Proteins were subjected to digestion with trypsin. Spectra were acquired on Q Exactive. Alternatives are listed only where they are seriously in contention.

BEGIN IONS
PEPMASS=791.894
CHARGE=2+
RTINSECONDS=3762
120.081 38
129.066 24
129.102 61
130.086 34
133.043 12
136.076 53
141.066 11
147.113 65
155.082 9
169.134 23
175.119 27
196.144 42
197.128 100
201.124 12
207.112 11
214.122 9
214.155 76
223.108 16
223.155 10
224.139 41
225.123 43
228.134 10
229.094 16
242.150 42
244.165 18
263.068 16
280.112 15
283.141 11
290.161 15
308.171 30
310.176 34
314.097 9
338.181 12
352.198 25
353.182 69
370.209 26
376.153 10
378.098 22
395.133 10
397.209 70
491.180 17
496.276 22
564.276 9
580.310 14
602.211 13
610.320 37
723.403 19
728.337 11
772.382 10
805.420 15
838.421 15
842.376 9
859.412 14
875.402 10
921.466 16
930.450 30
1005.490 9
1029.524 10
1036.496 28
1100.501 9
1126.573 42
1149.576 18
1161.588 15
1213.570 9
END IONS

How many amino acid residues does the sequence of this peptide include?
13 residues long.

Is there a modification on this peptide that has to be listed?
Yes, the peptide bears oxidation on M6.

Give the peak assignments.
a2 214.16, y3 397.21, b3-NH3 353.18, y1 147.11, y1-H2O 129.10, imm(Y) 136.08, b2-NH3 225.12, b2 242.15, b2-H2O 224.14, y5 610.32, y2 310.18, y1-NH3 130.09, y9-CH4SO 1036.50, b3 370.21, b3-H2O 352.20, int DM(ox)D 378.10, y4 496.28, y6 723.40, y10-CH4SO 1149.58, int LDM(ox)D 491.18, int DM(ox) 263.07, y8-CH4SO 921.47, b5-H2O 580.31, int LDM(ox) 376.15, int IN 228.13, y9 1100.50, b7-H2O 842.38, y10 1213.57

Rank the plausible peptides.
QLQLDM(ox)DINVSYK 99%

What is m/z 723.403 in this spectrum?
m/z 723.403, ion y6, the last 6 residues (INVSYK), charge 1+.